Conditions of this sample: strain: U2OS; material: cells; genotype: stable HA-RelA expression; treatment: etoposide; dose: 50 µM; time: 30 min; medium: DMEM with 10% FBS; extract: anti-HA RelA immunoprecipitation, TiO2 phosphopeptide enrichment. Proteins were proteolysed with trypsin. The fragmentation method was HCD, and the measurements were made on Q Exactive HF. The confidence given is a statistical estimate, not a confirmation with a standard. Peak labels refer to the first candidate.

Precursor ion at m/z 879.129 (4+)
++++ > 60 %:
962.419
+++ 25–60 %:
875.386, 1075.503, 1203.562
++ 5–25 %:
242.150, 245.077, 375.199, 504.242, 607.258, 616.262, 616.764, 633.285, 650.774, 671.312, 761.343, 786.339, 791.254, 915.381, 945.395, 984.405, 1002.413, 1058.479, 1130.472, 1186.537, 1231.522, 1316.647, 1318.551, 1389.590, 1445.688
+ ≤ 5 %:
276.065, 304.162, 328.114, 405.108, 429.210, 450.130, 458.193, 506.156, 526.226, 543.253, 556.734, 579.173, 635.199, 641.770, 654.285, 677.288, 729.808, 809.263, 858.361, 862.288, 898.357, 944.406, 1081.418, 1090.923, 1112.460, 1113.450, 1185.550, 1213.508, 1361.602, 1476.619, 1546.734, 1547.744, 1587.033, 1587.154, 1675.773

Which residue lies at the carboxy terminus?
Arginine (R).

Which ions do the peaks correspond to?
242.150: internal-IQ
245.077: internal-DE
276.065: internal-C(cam)D
304.162: y2
375.199: y3
405.108: internal-C(cam)DE
429.210: b4
450.130: internal-SSC(cam)D
458.193: b8^2
504.242: y4
506.156: internal-C(cam)DET
526.226: b5-NH3
543.253: b5
556.734: b10-H2O^2
607.258: b11-H2O^2
616.262: b11^2
616.764: b11^2 13C
633.285: y5
650.774: b12-H2O^2
654.285: b6-NH3
671.312: b6
729.808: b14-H2O^2
761.343: y6
786.339: b7
858.361: y7-NH3
875.386: y7
898.357: b8-NH3
915.381: b8
944.406: y8-H2O
945.395: y8-NH3
962.419: y8
984.405: b9-H2O
1002.413: b9
1058.479: y9-NH3
1075.503: y9
1112.460: b10-H2O
1113.450: b10-NH3
1130.472: b10
1185.550: y10-H2O
1186.537: y10-NH3
1203.562: y10
1213.508: b11-H2O
1231.522: b11
1316.647: y11
1318.551: b12
1361.602: a13
1389.590: b13
1445.688: y12
1476.619: b14
1546.734: y13
1547.744: y13 13C
1675.773: y14

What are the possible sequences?
KGNENQDESQTSASSC(cam)DETEIQISNQEEAER - 99%

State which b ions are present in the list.
b4, b5, b6, b7, b8, b9, b10, b11, b12, b13 and b14.

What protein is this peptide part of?
Nucleolar and spindle-associated protein 1 (NUSAP1, Q9BXS6), residues 49 to 79.

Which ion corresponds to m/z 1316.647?
What appears at m/z 1316.647 is y11, namely the last 11 residues (IQISNQEEAER), charge 1+.